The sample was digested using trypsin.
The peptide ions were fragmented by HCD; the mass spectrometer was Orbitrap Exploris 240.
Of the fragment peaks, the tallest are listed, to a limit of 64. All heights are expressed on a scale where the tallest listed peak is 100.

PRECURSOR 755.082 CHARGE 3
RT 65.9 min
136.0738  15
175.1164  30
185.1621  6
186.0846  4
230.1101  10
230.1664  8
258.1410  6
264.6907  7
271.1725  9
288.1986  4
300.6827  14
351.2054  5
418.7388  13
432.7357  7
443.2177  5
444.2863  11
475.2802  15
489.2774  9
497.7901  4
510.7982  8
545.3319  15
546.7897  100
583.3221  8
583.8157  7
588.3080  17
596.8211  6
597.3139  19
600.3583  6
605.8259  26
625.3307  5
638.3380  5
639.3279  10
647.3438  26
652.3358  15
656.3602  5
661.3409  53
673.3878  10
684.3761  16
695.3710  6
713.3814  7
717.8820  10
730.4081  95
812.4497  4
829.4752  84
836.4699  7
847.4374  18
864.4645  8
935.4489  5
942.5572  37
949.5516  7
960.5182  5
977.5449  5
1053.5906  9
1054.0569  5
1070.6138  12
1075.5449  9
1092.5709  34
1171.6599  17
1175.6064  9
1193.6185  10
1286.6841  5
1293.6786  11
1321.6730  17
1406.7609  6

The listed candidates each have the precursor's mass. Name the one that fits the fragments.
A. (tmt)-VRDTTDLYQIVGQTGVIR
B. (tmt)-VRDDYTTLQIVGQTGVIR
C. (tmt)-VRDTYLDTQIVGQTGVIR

C, which is (tmt)-VRDTYLDTQIVGQTGVIR.

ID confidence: 99%
Peak labels: b(7)(2+) (546.7897), y(7) (730.4081), y(8) (829.4752), b(9)(2+) (661.3409), y(9) (942.5572), b(7) (1092.5709), y(1) (175.1164), b(8)(2+) (597.3139), b(5)-NH3 (847.4374), b(8)-H2O(2+) (588.3080), b(9) (1321.6730), y(11) (1171.6599), b(4)-NH3 (684.3761), imm Y (136.0738), b(9)-H2O(2+) (652.3358), y(5) (545.3319), b(3)(2+) (300.6827), y(10) (1070.6138), a(9) (1293.6786), y(4) (444.2863), y(6) (673.3878), b(8) (1193.6185), b(10)(2+) (717.8820), internal-TQ (230.1101), y(10)-NH3 (1053.5906), y(2)-NH3 (271.1725), b(6)(2+) (489.2774), b(7)-NH3 (1075.5449), b(8)-H2O (1175.6064), intact tag (230.1664), b(5) (864.4645), b(5)(2+) (432.7357), y(7)-NH3 (713.3814), a(6) (949.5516), a(5) (836.4699), b(3) (600.3583), internal-TGV (258.1410), b(6) (977.5449), y(12) (1286.6841), b(4)(2+) (351.2054), b(6)-NH3 (960.5182), y(6)-NH3 (656.3602), internal-GQ (186.0846), y(8)-NH3 (812.4497), y(2) (288.1986)